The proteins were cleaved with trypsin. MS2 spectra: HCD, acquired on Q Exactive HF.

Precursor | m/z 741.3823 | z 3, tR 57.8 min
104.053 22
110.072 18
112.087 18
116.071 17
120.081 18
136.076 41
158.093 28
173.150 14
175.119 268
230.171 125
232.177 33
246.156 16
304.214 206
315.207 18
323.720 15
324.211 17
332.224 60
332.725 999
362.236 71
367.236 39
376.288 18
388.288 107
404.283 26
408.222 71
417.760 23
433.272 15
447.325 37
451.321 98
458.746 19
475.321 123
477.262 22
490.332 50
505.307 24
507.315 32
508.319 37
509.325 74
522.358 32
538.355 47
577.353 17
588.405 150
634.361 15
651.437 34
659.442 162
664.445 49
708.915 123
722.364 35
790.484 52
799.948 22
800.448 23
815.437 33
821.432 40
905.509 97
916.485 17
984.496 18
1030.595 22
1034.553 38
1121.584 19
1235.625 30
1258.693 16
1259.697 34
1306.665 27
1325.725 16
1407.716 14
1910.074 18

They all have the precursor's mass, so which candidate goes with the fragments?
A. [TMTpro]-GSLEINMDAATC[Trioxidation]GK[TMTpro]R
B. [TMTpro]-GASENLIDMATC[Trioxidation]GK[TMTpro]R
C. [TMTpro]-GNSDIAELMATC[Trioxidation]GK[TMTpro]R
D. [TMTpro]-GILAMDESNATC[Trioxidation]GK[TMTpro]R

[TMTpro]-GILAMDESNATC[Trioxidation]GK[TMTpro]R, listed as D.

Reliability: 0.90
Fragment ions:
m/z 175.12: y1
m/z 304.21: y2++
m/z 664.45: y3
m/z 332.73: y3++
m/z 815.44: y4
m/z 408.22: y4++
m/z 916.49: y5
m/z 458.75: y5++
m/z 362.24: b1
m/z 475.32: b2
m/z 588.41: b3
m/z 659.44: b4
m/z 790.48: b5
m/z 905.51: b6
m/z 1034.55: b7
m/z 1121.58: b8
m/z 1235.63: b9
m/z 1306.67: b10
m/z 1407.72: b11
m/z 158.09: y1-NH3
m/z 324.21: y3-NH3++
m/z 447.33: a2
m/z 490.33: int(GK[TMTpro])
m/z 104.05: Imm-M
m/z 112.09: Imm-R-NH3